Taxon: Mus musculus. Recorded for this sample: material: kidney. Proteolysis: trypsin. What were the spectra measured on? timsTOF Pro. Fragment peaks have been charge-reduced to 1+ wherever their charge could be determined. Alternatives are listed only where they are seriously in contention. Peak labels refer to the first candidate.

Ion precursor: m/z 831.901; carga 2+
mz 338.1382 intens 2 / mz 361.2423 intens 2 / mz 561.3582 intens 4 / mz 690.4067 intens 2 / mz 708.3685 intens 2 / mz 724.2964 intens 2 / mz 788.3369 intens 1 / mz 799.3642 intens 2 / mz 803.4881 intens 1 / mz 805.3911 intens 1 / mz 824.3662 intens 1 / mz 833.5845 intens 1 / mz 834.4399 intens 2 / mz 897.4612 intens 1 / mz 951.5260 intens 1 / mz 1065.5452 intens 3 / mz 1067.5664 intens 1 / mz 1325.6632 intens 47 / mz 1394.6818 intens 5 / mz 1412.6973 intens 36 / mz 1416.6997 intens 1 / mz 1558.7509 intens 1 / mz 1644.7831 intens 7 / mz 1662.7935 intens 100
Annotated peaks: 361.2423 y2 +K[hydroxyisobutyryl]K, 561.3582 y4 +SI, 690.4067 y5 +E, 803.4881 y6 +L, 1065.5452 y8 +DM[Oxidation], 1325.6632 y10 +PY, 1412.6973 y11 +S, 338.1382 b3 +SYS, 1394.6818 y11-H2O, 1558.7509 y12-NH3, 1662.7935 precursor
Candidates, best first:
1. SYSPYDM[Oxidation]LESIK[hydroxyisobutyryl]K (likely)
2. SYSPYDM[Oxidation]LESIKK[hydroxyisobutyryl] (long shot)
The doubt is over which residue is modified.
From protein: Annexin A2 (Anxa2, P07356) | Position in protein: 234-246 | Organism: Mus musculus | Precursor neutral mass: 1661.787 Da